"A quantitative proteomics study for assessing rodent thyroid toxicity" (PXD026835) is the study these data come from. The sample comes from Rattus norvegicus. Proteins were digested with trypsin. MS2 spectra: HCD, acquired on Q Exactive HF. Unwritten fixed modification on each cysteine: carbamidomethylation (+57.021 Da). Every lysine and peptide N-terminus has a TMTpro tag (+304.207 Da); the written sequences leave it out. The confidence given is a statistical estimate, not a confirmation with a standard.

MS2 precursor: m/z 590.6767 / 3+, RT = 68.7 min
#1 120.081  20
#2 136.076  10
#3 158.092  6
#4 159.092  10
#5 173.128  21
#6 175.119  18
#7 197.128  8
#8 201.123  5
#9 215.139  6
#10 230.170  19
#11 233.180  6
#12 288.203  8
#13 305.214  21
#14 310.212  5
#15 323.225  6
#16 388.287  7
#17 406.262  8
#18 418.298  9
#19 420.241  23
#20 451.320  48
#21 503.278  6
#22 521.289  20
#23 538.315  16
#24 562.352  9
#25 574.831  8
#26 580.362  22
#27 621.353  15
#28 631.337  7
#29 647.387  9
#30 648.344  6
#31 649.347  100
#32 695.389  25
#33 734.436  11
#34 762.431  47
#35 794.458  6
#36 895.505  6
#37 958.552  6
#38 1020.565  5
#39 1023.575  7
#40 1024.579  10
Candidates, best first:
1. DTQLITVDEK: 99%
PTMs: only the fixed ones | Precursor mass error: +0.8 ppm | Explained intensity: 68% | Backbone bonds with an ion: 9 of 9 | Protein's organism: Rattus norvegicus | Residues whose order the peaks leave open: none
Labelled peaks: 173.128 [internal TV-CO] | 197.128 [internal IT-H2O] | 201.123 [internal TV] | 215.139 [internal IT] | 305.214 [tag ion] | 420.241 [b1] | 451.320 [y1] | 503.278 [b2-H2O] | 521.289 [b2] | 562.352 [y2-H2O] | 580.362 [y2] | 621.353 [a3] | 631.337 [b3-H2O] | 649.347 [b3] | 695.389 [y3] | 734.436 [a4] | 762.431 [b4] | 794.458 [y4] | 895.505 [y5] | 958.552 [b6-H2O]